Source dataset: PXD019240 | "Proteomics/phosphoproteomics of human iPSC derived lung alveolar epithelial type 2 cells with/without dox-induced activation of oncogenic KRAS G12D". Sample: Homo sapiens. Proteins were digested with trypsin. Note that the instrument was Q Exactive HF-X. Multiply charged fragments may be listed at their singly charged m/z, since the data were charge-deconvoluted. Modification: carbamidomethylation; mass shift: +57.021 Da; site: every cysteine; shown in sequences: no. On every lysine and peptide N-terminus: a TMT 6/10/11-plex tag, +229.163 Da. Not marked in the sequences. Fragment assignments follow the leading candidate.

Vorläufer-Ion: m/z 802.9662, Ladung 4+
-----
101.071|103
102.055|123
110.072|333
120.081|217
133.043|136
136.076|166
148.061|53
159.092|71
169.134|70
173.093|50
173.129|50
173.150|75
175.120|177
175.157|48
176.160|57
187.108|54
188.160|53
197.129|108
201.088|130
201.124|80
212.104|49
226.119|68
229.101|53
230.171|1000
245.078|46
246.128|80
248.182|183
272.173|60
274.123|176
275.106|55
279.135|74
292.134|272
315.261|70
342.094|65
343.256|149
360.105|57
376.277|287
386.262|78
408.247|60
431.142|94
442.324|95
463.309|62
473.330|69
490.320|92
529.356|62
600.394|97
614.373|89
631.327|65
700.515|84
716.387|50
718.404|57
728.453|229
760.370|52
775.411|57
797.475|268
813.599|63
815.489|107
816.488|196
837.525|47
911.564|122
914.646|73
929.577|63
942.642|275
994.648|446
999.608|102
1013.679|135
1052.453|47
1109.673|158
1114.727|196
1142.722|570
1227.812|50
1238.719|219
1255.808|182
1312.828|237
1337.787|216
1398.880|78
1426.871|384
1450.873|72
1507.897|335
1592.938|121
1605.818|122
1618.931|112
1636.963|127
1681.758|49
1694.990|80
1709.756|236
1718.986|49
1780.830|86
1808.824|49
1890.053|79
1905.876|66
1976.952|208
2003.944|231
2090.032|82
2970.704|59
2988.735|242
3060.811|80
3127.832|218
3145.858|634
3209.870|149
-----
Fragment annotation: 376.28 is y1 | 490.32 is y2 | 994.65 is y4 | 1109.67 is y5 | 1238.72 is y6 | 1337.79 is y7 | 1450.87 is y8 | 1507.90 is y9 | 343.26 is b1 | 700.52 is b2 | 813.60 is b3 | 942.64 is b4 | 1013.68 is b5 | 1142.72 is b6 | 1255.81 is b7 | 1312.83 is b8 | 1426.87 is b9 | 1618.93 is y10-NH3 | 1718.99 is y11-CH4SO | 1890.05 is y13-CH4SO | 463.31 is b4-NH3²⁺ | 1694.99 is b12-CH4SO | 315.26 is a1 | 914.65 is a4 | 1114.73 is a6 | 1227.81 is a7 | 1398.88 is a9 | 600.39 is internal-KLE | 101.07 is imm. Q | 102.06 is imm. E | 120.08 is imm. F | 230.17 is cleaved tag
Best candidate: LKLEAELGNM[Oxidation]QGLVEDFKNK (prob. 99%)
Theoretical neutral mass: 3207.8349 Da; Explained intensity: 45%; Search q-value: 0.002; Protein: Keratin, type II cytoskeletal 8 (KRT8, P05787); Neutral mass: 3207.836 Da; Order taken from the database: M10-Q11, F17-K18